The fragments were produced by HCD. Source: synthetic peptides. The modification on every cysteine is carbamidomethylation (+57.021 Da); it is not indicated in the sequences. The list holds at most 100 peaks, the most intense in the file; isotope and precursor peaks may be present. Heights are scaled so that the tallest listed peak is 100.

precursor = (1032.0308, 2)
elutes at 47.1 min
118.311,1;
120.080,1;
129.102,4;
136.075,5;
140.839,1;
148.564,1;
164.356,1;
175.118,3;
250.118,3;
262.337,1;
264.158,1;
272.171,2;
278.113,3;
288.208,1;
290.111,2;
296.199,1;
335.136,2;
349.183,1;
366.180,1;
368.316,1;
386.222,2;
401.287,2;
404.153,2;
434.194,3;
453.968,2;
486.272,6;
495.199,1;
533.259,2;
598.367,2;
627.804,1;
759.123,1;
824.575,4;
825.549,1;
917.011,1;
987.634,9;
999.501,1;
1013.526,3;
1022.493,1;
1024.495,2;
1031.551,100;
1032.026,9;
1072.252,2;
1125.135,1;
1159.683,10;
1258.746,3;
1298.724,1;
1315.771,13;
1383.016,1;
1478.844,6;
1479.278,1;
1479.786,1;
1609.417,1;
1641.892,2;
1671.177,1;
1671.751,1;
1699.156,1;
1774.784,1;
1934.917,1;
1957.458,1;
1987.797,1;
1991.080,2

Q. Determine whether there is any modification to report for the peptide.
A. No reportable modification.

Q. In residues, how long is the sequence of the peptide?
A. The peptide has 18 residues.

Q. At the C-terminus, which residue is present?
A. It is arginine (R).

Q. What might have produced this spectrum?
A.
  NYGSYYGVGDYPVVKLLR (prob. 99%)

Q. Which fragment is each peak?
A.
ion	m/z
y1	175.118
y2	288.208
y3	401.287
y7	824.575
y8	987.634
y10	1159.683
y11	1258.746
y12	1315.771
y13	1478.844
y14	1641.892
b2	278.113
b3	335.136
y12-NH3	1298.724
b4-H2O	404.153
a2	250.118
precursor(2+)	1032.026
PVV internal	296.199
Imm-Y	136.075